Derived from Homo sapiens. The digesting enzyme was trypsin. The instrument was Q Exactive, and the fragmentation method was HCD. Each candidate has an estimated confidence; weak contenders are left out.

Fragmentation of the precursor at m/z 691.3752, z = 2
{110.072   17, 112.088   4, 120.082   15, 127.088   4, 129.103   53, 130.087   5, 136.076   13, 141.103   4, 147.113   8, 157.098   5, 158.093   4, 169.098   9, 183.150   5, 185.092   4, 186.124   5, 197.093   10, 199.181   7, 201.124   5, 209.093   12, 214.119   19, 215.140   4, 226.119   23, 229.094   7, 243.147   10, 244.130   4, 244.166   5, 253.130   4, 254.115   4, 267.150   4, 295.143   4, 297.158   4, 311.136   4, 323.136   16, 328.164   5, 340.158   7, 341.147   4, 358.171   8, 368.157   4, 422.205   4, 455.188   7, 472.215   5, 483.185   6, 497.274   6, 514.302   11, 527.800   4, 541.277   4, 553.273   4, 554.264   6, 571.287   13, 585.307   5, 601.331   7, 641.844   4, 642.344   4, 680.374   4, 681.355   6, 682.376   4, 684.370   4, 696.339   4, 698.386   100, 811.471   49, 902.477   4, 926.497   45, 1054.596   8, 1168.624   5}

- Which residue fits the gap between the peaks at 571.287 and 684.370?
  The gap is 113.083, which matches leucine or isoleucine (L/I), residue mass 113.084.

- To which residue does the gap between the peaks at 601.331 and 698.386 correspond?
  The observed gap, 97.055, agrees with the residue mass of proline (P), 97.053.

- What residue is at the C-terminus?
  Arginine (R).

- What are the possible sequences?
  VNNKDLPSPIER 0.99

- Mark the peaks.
  514.302 [y4], 601.331 [y5], 698.386 [y6], 811.471 [y7], 926.497 [y8], 1054.596 [y9], 527.800 [y9++], 641.844 [y11++], 214.119 [b2], 328.164 [b3], 571.287 [b5], 684.370 [b6], 158.093 [y1-NH3], 497.274 [y4-NH3], 680.374 [y6-H2O], 681.355 [y6-NH3], 197.093 [b2-NH3], 311.136 [b3-NH3], 553.273 [b5-H2O], 554.264 [b5-NH3], 186.124 [a2], 682.376 [precursor-H2O++], 157.098 [internal PS-CO], 185.092 [internal PS], 229.094 [internal NN], 243.147 [internal NK], 244.130 [internal KD], 358.171 [internal NKD], 472.215 [internal NNKD], 112.088 [R-NH3 immonium], 642.344 [y11++ M+1]